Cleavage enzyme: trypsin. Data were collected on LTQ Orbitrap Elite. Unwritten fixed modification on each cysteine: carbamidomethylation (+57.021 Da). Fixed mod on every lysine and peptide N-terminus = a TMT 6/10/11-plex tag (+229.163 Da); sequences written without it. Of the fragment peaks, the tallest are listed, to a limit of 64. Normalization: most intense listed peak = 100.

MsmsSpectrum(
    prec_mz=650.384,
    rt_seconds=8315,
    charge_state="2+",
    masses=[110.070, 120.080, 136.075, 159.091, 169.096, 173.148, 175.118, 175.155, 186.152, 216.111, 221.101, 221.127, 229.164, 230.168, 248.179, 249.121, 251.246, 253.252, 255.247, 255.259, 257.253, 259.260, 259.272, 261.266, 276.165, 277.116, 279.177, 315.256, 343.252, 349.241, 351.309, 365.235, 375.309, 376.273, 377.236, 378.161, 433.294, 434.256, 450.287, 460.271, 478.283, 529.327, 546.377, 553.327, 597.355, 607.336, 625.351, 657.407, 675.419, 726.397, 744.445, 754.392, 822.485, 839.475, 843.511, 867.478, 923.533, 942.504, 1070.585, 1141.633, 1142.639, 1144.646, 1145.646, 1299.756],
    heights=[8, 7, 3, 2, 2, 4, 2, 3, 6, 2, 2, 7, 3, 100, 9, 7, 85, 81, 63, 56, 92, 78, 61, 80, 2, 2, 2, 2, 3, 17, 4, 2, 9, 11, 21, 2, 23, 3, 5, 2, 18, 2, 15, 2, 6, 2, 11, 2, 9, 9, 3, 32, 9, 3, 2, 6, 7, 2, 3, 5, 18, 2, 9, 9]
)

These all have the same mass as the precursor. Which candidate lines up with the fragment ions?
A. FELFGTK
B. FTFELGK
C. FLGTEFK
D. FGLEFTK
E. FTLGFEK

Choice B, FTFELGK. Tally of matched b and y ions: 3 for A, 11 for B, 3 for C, 4 for D and 5 for E.

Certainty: 99%
Peak annotations:
imm F	120.080
cleaved tag	230.168
a1	349.241
y1	376.273
b1	377.236
y2	433.294
a2	450.287
b2-H2O	460.271
b2	478.283
y3	546.377
a3	597.355
b3-H2O	607.336
b3	625.351
y4-H2O	657.407
y4	675.419
a4	726.397
b4	754.392
y5	822.485
a5	839.475
b5	867.478
y6	923.533
precursor	1299.756